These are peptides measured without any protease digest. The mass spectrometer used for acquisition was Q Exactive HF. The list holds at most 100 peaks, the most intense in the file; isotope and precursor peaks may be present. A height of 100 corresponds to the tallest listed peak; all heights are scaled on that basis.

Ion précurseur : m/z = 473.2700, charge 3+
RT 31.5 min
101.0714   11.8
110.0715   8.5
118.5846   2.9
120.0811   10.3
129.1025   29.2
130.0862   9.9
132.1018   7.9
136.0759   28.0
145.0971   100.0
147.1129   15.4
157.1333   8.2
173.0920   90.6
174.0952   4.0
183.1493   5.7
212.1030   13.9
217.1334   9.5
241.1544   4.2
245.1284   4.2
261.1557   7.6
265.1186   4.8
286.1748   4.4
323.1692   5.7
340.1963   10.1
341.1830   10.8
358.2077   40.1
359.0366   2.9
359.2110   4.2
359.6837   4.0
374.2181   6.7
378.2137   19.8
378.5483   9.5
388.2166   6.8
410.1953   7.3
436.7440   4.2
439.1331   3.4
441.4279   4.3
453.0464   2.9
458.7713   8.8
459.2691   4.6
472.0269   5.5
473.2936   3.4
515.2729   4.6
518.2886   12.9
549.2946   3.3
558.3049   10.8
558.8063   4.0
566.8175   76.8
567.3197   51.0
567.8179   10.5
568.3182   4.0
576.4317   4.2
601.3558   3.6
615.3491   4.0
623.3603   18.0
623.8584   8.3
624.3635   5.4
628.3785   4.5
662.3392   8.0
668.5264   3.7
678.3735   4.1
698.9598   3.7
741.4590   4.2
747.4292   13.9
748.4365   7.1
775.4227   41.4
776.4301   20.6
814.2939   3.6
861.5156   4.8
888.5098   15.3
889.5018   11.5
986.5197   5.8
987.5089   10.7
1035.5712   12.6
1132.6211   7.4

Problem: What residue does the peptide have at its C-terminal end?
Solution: The residue is lysine (K).

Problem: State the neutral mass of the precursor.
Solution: The neutral mass is 1416.788 Da, from (m/z − 1.00728) × 3.

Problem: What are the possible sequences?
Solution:
#1 TALPFNRFLPNK | 0.99

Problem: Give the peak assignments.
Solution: 120.08 Imm-F, 129.10 y(1)-H2O+, 130.09 y(1)-NH3+, 145.10 a(2)+, 147.11 y(1)+, 173.09 b(2)+, 174.10 b(2)+ isotope, 212.10 internal-PN, 217.13 internal-PF-CO, 245.13 internal-PF, 261.16 y(2)+, 286.17 b(3)+, 340.20 y(3)-H2O+, 341.18 y(3)-NH3+, 358.21 y(3)+, 359.21 y(3)+ isotope, 378.21 y(9)+++, 378.55 y(9)+++ isotope, 515.27 internal-PFNR, 518.29 y(8)++, 558.30 y(9)-NH3++, 558.81 y(9)-NH3++ isotope, 566.82 y(9)++, 567.32 y(9)++ isotope, 567.82 y(9)++ 2nd isotope, 568.32 y(9)++ 3rd isotope, 623.36 y(10)++, 623.86 y(10)++ isotope, 624.36 y(10)++ 2nd isotope, 662.34 internal-PFNRF, 775.42 internal-PFNRFL, 776.43 internal-PFNRFL isotope, 888.51 y(7)+, 1035.57 y(8)+, 1132.62 y(9)+